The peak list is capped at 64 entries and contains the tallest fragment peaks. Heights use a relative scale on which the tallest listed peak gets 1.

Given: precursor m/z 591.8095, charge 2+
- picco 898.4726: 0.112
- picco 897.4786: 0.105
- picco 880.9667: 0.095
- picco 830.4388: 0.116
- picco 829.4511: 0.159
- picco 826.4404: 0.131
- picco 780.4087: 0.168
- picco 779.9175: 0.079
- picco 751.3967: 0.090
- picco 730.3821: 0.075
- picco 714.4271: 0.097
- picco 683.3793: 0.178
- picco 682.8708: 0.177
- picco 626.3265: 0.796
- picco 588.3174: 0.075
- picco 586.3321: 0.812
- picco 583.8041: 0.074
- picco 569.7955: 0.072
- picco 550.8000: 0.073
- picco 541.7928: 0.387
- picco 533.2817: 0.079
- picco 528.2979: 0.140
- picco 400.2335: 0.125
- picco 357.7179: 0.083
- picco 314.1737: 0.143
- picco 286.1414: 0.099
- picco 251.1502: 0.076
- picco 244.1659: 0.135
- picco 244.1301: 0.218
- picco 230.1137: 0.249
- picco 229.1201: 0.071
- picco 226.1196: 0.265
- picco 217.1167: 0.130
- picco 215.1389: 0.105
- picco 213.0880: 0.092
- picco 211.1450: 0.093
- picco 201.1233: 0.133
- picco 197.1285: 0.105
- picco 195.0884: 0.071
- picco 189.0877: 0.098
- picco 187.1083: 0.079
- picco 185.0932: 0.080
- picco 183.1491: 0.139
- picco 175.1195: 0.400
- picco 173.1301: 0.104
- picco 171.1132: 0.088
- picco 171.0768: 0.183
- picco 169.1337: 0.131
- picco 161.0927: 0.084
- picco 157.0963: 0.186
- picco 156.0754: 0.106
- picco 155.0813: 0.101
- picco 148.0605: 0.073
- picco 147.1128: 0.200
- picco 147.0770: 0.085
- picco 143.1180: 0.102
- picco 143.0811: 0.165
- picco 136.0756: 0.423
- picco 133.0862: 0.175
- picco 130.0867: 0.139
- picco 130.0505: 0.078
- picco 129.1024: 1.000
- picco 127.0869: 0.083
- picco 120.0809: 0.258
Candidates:
1. GVEASIPEPQR (0.99)
Monoisotopic mass: 1181.6041 Da
Precursor mass error: +0.3 ppm
Bonds covered: 6 of 10
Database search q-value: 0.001
Protein match: Alpha-1,4 glucan phosphorylase (GPH1, A0ABP0DM95)
Position in protein: 50-60
Observed mass: 1181.604 Da
Residues the ladder does not order: G1-V2, S5-I6, P7-E8, P9-Q10
Explained peaks: a2 129.1024 | y5 626.3265 | y1 175.1195 | b2 157.0963 | y7 826.4404 | y3 400.2335 | y8 897.4786 | b3 286.1414

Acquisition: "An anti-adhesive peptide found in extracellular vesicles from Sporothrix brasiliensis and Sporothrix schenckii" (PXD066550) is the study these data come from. The sample is from Sporothrix sp. The proteins were cleaved with trypsin. Instrument = Orbitrap Exploris 480; fragmentation = HCD.